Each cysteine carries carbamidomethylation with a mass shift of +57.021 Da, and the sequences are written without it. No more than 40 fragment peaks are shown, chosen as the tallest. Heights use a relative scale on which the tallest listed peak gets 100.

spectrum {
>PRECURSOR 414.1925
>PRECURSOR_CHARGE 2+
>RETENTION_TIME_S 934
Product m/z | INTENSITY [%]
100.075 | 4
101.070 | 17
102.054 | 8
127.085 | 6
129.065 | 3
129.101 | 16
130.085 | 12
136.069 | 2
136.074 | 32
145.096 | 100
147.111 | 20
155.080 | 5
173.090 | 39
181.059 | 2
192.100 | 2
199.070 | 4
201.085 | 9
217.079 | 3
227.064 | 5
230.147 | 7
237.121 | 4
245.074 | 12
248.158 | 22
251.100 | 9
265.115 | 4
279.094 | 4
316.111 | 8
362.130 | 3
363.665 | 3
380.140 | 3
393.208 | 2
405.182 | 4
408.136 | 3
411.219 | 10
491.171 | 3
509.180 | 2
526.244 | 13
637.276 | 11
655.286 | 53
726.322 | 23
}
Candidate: TAEDYTK
Confidence: confident
Modifications: none; Elemental formula: C35H54N8O15; Calculated monoisotopic mass: 826.3709 Da; Precursor error: -0.5 ppm; Share of listed intensity explained: 91%; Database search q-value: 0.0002; Precursor neutral mass: 826.370 Da
Fragment annotation:
| m/z | ion |
|---|---|
| 147.111 | y1 |
| 248.158 | y2 |
| 411.219 | y3 |
| 526.244 | y4 |
| 655.286 | y5 |
| 726.322 | y6 |
| 363.665 | y6^2+ |
| 173.090 | b2 |
| 129.101 | y1-H2O |
| 130.085 | y1-NH3 |
| 230.147 | y2-H2O |
| 393.208 | y3-H2O |
| 637.276 | y5-H2O |
| 155.080 | b2-H2O |
| 145.096 | a2 |
| 405.182 | prec-H2O^2+ |
| 201.085 | internal-AE |
| 217.079 | internal-ED-CO |
| 227.064 | internal-ED-H2O |
| 237.121 | internal-YT-CO |
| 245.074 | internal-ED |
| 251.100 | internal-DY-CO |
| 265.115 | internal-YT |
| 279.094 | internal-DY |
| 316.111 | internal-AED |
| 362.130 | internal-DYT-H2O |
| 380.140 | internal-DYT |
| 408.136 | internal-EDY |
| 509.180 | internal-EDYT |
| 102.054 | immonium E |
| 136.074 | immonium Y |

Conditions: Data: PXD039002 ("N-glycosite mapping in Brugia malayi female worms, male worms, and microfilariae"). Source organism: Brugia malayi. The digest was prepared with trypsin. Note that the instrument was Q Exactive.